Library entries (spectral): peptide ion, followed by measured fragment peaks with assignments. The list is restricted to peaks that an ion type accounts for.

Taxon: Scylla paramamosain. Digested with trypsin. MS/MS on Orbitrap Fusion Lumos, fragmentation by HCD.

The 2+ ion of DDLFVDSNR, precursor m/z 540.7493
112.087	3	Imm-R-NH3
120.081	94	Imm-F
158.092	9	y1-NH3
175.119	39	y1
202.082	3	internal-SN
203.066	22	a2
219.149	10	internal-FV-CO
231.061	39	b2
233.165	12	internal-LF-CO
247.144	4	internal-FV
261.160	5	internal-LF
272.135	8	y2-NH3
289.162	4	y2
316.150	9	a3
344.145	22	b3
359.167	9	y3-NH3
362.171	3	internal-FVD
376.194	77	y3
474.194	8	y4-NH3
573.262	6	y5-NH3
720.331	7	y6-NH3
737.357	100	y6
850.440	13	y7
How sure: 0.99

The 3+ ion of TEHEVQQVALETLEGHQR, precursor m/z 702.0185
101.071	13	Imm-Q
102.055	9	Imm-E
110.071	100	Imm-H
158.092	9	y1-NH3
175.119	50	y1
187.144	8	internal-TL-CO
195.088	14	internal-GH
200.139	14	internal-VQ-CO
213.087	7	b2-H2O
215.139	9	internal-TL
228.134	12	internal-VQ
239.114	7	internal-EH-CO
243.134	10	internal-LE
267.109	18	internal-EH
286.151	7	y2-NH3
303.178	12	y2
362.667	7	b6++
368.157	19	b3
426.696	9	b7++
497.199	29	b4
497.258	39	y4
596.267	27	b5
626.300	30	y5
724.326	28	b6
739.384	21	y6
840.432	39	y7
852.384	36	b7
951.460	19	b8
969.474	35	y8
1022.491	11	b9
1082.558	26	y9
1153.595	25	y10
How sure: 0.99

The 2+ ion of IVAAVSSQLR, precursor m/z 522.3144
101.071	5	Imm-Q
112.087	3	Imm-R-NH3
115.087	4	internal-AA-CO
143.082	3	internal-AA
143.118	7	internal-VA-CO
158.092	8	y1-NH3
171.113	8	internal-VA
175.119	36	y1
185.165	84	a2
213.160	50	b2
242.150	8	internal-QL
271.176	6	y2-NH3
284.197	14	b3
288.203	5	y2
329.181	3	internal-SQL
355.234	4	b4
503.294	6	y4
590.325	32	y5
689.393	25	y6
760.430	25	y7
813.457	6	y8-H2O
831.467	100	y8
930.540	10	y9
How sure: 0.99

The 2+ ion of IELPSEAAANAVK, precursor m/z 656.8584
129.102	31	y1-H2O
215.139	78	a2
225.123	14	b2-H2O
243.134	100	b2
431.260	12	y4
479.252	12	y10++
502.297	14	y5
644.372	16	y7
773.415	16	y8
860.446	35	y9
957.499	38	y10
How sure: 0.99